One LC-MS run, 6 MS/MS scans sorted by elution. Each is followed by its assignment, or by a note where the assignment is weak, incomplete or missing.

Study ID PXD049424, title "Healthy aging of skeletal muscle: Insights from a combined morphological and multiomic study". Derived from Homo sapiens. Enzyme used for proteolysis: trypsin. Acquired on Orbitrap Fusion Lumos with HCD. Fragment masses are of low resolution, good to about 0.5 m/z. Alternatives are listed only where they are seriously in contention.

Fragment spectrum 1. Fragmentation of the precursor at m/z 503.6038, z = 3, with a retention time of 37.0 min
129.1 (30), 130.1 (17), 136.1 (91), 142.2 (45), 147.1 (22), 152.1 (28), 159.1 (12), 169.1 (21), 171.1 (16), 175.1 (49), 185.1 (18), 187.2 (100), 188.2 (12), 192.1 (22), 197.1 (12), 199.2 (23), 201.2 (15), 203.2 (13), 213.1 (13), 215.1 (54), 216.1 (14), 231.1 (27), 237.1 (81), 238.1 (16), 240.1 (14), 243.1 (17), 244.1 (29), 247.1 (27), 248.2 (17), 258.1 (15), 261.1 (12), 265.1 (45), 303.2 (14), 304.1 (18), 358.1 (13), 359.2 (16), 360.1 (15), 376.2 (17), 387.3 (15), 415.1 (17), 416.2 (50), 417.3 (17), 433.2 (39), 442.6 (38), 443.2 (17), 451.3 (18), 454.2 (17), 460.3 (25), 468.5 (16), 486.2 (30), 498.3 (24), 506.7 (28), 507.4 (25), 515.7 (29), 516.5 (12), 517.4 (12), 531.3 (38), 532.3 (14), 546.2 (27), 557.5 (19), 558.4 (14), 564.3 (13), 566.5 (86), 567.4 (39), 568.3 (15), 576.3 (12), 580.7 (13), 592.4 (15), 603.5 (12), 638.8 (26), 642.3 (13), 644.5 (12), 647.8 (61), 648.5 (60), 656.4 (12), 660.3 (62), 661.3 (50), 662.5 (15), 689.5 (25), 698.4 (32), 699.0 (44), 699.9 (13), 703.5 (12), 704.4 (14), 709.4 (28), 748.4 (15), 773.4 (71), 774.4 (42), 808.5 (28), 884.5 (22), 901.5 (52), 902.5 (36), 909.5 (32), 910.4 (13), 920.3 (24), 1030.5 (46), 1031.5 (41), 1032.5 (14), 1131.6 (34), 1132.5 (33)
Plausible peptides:
* LTYTQ(deam)QLEDLKR (65%)
* LTYTQQ(deam)LEDLKR (30%)
Protein: Myosin-7 (MYH7, P12883)
Labelled peaks, taking the likeliest candidate: 187.2 [a_2] | 136.1 [Imm-Y] | 566.5 [y_9++] | 773.4 [y_6] | 660.3 [y_5] | 647.8 [y_10++] | 215.1 [b_2] | 901.5 [y_7] | 416.2 [y_3] | 175.1 [y_1] | 1030.5 [y_8] | 774.4 [y_6 isotope] | 531.3 [y_4] | 902.5 [y_7 isotope] | 1131.6 [y_9] | 698.4 [y_11++] | 515.7 [y_8++] | 451.3 [y_7++] | 417.3 [y_3 isotope] | 387.3 [y_6++] | 532.3 [y_4 isotope] | 303.2 [y_2] | 197.1 [b_2-H2O]

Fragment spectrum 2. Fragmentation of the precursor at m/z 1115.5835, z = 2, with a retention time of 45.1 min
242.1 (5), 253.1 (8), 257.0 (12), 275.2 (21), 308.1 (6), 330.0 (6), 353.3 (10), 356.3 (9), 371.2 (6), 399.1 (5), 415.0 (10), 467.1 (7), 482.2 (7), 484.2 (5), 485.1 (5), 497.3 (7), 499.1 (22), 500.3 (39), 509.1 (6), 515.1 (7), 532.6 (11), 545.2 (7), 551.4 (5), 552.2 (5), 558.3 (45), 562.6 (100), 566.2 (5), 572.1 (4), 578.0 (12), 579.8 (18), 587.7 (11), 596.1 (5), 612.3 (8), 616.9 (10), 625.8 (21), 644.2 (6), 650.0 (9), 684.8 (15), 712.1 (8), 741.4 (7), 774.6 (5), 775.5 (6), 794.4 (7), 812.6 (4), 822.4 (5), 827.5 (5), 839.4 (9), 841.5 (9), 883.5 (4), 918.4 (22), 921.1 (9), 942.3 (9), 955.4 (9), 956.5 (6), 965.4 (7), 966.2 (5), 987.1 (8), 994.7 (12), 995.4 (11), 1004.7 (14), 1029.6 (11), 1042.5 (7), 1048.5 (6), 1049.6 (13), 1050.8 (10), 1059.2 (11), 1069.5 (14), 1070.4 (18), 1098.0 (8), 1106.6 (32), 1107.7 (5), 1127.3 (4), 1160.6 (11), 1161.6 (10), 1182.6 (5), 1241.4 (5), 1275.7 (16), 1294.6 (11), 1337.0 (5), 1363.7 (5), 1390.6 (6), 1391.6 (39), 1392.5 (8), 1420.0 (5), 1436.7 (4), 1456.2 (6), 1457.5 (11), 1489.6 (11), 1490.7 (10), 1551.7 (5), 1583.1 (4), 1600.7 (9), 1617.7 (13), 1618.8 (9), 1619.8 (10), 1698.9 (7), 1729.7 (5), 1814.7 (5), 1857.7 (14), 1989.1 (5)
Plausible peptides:
* IKLEQQVDDLEGSLEQEKK at M+1 (75%)
* IKLEQQ(deam)VDDLEGSLEQEKK (10%)
Labelled peaks, taking the likeliest candidate: 918.4 [y_8] | 275.2 [y_2] | 1275.7 [y_11] | 684.8 [b_12++] | 1069.5 [b_9] | 1617.7 [y_14] | 1049.6 [y_18-H2O++] | 994.7 [y_17++] | 1294.6 [b_11-NH3] | 1489.6 [y_13] | 1160.6 [y_10] | 1490.7 [y_13 isotope] | 1161.6 [y_10 isotope] | 839.4 [b_7] | 1618.8 [y_14 isotope] | 1600.7 [y_14-NH3] | 612.3 [b_5] | 1390.6 [y_12] | 822.4 [b_7-NH3] | 1182.6 [b_10] | 774.6 [y_6] | 242.1 [b_2] | 1551.7 [b_14-NH3] | 484.2 [b_4]

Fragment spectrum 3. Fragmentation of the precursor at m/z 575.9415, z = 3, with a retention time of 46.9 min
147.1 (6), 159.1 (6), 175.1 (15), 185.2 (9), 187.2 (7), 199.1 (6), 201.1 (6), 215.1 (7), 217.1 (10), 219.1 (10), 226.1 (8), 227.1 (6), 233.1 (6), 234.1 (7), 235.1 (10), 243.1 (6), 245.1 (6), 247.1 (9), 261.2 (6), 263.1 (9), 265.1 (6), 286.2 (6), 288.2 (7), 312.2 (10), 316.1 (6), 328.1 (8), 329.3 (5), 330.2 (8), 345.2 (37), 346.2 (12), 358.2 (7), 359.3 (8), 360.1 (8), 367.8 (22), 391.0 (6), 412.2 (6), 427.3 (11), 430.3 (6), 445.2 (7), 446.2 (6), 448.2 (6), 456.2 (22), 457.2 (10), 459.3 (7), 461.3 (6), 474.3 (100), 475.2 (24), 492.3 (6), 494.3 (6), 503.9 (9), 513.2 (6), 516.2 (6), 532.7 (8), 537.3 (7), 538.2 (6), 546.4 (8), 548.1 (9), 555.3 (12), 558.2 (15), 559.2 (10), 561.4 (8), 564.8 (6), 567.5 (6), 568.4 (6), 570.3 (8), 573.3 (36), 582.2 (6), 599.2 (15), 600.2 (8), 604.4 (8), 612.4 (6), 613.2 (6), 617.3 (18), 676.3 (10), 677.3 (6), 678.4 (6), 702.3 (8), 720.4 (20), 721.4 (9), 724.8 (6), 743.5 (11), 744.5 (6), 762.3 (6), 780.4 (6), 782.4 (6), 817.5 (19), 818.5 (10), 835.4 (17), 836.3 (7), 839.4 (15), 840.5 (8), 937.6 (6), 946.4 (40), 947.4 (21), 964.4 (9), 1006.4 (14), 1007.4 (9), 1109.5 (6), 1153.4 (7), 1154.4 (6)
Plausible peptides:
* NKDTGTYE(-h2o)DFVEGLR (65%)
* NKDTGTYED(-h2o)FVEGLR (15%)
Protein: Myosin light chain 3 (MYL3, P08590)
Labelled peaks, taking the likeliest candidate: 474.3 [y_4] | 946.4 [y_8] | 345.2 [y_3] | 573.3 [y_5] | 475.2 [y_4 isotope] | 456.2 [y_4-H2O] | 947.4 [y_8 isotope] | 720.4 [y_6] | 617.3 [b_6] | 835.4 [y_7] | 175.1 [y_1] | 599.2 [b_6-H2O] | 1006.4 [b_9] | 555.3 [y_9++ or y_5-H2O] | 721.4 [y_6 isotope] | 503.9 [b_9++] | 1007.4 [b_9 isotope] | 546.4 [y_9-H2O++] | 330.2 [a_3] | 328.1 [y_3-NH3] | 1153.4 [b_10] | 459.3 [b_4] | 358.2 [b_3] | 836.3 [y_7 isotope] | 215.1 [a_2] | 288.2 [y_2] | 762.3 [b_7-H2O] | 243.1 [b_2] | 1109.5 [y_9] | 780.4 [b_7] | 1154.4 [b_10 isotope] | 516.2 [b_5]

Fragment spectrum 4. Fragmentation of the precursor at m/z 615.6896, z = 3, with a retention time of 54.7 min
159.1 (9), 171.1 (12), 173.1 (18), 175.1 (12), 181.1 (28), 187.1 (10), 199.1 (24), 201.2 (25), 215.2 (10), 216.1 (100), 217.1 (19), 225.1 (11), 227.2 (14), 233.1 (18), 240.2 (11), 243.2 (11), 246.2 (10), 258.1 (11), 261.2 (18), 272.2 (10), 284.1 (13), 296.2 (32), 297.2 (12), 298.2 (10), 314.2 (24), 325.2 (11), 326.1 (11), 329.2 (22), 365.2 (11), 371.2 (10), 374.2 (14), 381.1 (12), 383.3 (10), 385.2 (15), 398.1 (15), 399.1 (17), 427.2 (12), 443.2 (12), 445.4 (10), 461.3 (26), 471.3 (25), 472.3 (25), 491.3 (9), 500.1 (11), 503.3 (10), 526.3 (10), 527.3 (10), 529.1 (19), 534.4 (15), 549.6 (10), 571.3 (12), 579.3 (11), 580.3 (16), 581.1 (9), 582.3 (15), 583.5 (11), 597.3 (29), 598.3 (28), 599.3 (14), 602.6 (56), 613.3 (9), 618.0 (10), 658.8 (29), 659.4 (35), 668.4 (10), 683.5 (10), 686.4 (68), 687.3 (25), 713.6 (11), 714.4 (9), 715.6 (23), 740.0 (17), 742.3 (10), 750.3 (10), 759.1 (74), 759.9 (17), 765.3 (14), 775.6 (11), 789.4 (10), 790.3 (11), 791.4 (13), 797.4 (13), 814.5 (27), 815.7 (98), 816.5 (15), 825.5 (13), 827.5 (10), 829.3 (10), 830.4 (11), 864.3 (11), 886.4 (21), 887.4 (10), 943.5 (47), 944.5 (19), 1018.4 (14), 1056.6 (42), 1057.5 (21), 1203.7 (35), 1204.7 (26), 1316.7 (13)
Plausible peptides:
* SQLSILFIEKPQGGTVK (99%)
Formula: C84H141N21O25
Precursor error: +3.4 ppm
Protein: Myosin-binding protein C, slow-type (MYBPC1, Q00872)
Labelled peaks: 216.1 [b_2] | 815.7 [y_15++] | 759.1 [y_14++] | 686.4 [y_7] | 602.6 [y_11++] | 943.5 [y_9] | 1056.6 [y_10] | 1203.7 [y_11] | 658.8 [y_12++] | 814.5 [y_8] | 461.3 [y_5] | 1204.7 [y_11 isotope] | 687.3 [y_7 isotope] | 715.6 [y_13++] | 329.2 [b_3] | 1057.5 [y_10 isotope] | 944.5 [y_9 isotope] | 529.1 [y_10++] | 580.3 [b_10++] | 1316.7 [y_12] | 246.2 [y_2] | 789.4 [b_7] | 668.4 [y_7-H2O]

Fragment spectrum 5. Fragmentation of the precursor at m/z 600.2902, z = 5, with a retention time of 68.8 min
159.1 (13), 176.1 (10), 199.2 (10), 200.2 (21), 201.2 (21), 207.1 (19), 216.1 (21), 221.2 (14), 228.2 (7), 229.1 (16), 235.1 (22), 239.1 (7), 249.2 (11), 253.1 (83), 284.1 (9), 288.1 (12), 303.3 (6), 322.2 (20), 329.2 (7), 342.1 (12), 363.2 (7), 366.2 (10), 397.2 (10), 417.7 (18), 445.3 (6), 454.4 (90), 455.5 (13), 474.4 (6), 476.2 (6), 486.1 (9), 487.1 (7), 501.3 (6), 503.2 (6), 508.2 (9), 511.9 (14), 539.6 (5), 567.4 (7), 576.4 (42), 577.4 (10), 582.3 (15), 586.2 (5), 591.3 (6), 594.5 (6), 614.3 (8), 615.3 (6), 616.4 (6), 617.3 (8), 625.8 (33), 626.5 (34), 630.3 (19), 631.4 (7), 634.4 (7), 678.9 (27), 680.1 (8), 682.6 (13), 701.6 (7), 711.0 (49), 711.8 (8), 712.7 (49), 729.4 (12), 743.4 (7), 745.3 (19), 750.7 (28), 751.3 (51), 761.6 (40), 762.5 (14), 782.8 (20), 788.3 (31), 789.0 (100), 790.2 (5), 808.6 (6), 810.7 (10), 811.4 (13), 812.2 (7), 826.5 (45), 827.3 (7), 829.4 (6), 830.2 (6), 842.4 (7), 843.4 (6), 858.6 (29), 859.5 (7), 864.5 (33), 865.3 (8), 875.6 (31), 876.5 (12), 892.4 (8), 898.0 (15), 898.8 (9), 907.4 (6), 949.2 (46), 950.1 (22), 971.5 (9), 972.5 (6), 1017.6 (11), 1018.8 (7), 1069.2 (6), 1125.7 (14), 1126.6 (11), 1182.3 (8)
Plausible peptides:
* ASFTNIIDTHFEVTGLVEDHRYEFR at M+1 (70%)
* ASFTN(deam)IIDTHFEVTGLVEDHRYEFR (5%)
Labelled peaks, taking the likeliest candidate: 789.0 [b_14++] | 454.4 [y_6++] | 711.0 [y_11++] | 712.7 [y_17+++] | 949.2 [y_15++] | 826.5 [y_20+++] | 576.4 [y_8++] | 761.6 [y_12++] | 625.8 [y_9++] | 864.5 [y_21+++] | 875.6 [y_14++] | 678.9 [y_16+++] | 322.2 [y_2] | 898.0 [y_22+++] | 1125.7 [y_18++] | 511.9 [y_7++] | 682.6 [y_10++] | 159.1 [b_2] | 729.4 [b_7-H2O or b_13-H2O++] | 288.1 [b_3-H2O] | 1017.6 [y_16++] | 508.2 [y_12+++] | 617.3 [b_6-NH3] | 1182.3 [y_19++] | 614.3 [y_4] | 634.4 [b_6] | 907.4 [y_6] | 503.2 [b_5-H2O]

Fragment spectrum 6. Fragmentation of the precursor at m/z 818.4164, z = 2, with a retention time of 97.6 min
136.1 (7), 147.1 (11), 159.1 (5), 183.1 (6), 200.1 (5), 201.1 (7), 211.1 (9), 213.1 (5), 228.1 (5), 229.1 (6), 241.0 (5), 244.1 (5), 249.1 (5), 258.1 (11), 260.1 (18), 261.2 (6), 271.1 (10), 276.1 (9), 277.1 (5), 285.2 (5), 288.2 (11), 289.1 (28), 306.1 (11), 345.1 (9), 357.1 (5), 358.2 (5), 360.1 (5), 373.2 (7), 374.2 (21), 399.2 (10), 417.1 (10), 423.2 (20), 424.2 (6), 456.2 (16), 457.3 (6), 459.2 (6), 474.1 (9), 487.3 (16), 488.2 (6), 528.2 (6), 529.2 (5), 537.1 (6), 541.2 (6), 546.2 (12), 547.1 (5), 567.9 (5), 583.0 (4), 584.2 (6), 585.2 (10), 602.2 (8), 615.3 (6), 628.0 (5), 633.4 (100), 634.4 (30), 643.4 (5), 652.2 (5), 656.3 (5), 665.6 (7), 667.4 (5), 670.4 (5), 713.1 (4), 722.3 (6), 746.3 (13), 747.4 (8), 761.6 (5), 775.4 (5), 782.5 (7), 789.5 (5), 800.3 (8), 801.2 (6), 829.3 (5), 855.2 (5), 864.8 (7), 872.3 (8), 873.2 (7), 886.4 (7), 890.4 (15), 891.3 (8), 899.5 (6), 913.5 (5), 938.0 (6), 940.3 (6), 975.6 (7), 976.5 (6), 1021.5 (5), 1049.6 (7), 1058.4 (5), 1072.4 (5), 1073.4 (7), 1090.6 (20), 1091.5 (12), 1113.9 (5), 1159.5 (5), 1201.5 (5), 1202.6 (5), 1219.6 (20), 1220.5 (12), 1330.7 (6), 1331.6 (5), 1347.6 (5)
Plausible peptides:
* (fo)-LFQEDNDIPLYLK (50%)
Labelled peaks: 633.4 [y_5] | 634.4 [y_5 isotope] | 289.1 [b_2] | 374.2 [y_6++] | 423.2 [y_3] | 1219.6 [y_10] | 1090.6 [y_9] | 260.1 [y_2] | 890.4 [b_7] | 746.3 [y_6] | 1091.5 [y_9 isotope] | 546.2 [b_4] | 1220.5 [y_10 isotope] | 147.1 [y_1] | 399.2 [b_3-H2O] | 271.1 [b_2-H2O] | 417.1 [b_3] | 872.3 [b_7-H2O] | 891.3 [b_7 isotope] | 136.1 [Imm-Y] | 975.6 [y_8] | 1330.7 [y_11-NH3] | 424.2 [y_3 isotope] | 528.2 [b_4-H2O] | 615.3 [y_5-H2O] | 1201.5 [y_10-H2O] | 547.1 [b_4 isotope] | 1331.6 [y_11-NH3 isotope] | 1347.6 [y_11]